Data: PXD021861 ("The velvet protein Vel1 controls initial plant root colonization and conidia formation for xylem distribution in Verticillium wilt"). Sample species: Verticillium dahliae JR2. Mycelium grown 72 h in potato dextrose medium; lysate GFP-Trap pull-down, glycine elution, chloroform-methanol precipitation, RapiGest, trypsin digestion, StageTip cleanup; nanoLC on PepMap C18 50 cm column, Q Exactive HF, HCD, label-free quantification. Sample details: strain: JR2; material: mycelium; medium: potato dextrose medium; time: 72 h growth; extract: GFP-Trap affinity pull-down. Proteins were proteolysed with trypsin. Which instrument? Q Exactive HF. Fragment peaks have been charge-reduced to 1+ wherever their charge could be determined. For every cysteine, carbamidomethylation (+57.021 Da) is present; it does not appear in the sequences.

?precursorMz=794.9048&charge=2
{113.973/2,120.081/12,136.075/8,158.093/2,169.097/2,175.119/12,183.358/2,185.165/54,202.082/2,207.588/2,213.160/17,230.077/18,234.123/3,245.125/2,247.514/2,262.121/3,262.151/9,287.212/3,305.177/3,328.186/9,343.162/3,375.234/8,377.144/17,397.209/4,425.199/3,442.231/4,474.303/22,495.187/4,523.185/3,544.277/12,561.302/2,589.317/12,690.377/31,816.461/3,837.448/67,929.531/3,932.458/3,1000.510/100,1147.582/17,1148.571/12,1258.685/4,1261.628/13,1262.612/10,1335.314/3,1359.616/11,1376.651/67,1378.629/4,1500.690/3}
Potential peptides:
1. VIDNFYFTDVISR (prob. 99%)
Mods: none; Chemical formula: C74H109N17O22; Calculated mass: 1587.7933 Da; Precursor mass error: +1.1 ppm; Bond coverage: 10 of 12; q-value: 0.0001; Precursor neutral mass: 1587.795 Da
Peak assignments: y8 at 1000.510 | y7 at 837.448 | y11 at 1376.651 | a2 at 185.165 | y6 at 690.377 | y4 at 474.303 | internal DN at 230.077 | y9 at 1147.582 | b2 at 213.160 | internal DNF at 377.144 | y10 at 1261.628 | y1 at 175.119 | immonium F at 120.081 | y11-NH3 at 1359.616 | b3 at 328.186 | y2 at 262.151 | immonium Y at 136.075 | y3 at 375.234 | b4 at 442.231 | internal NF-CO at 234.123 | b4-NH3 at 425.199 | internal IDN at 343.162 | internal NF at 262.121 | internal DN-CO at 202.082 | y1-NH3 at 158.093 | y2-NH3 at 245.125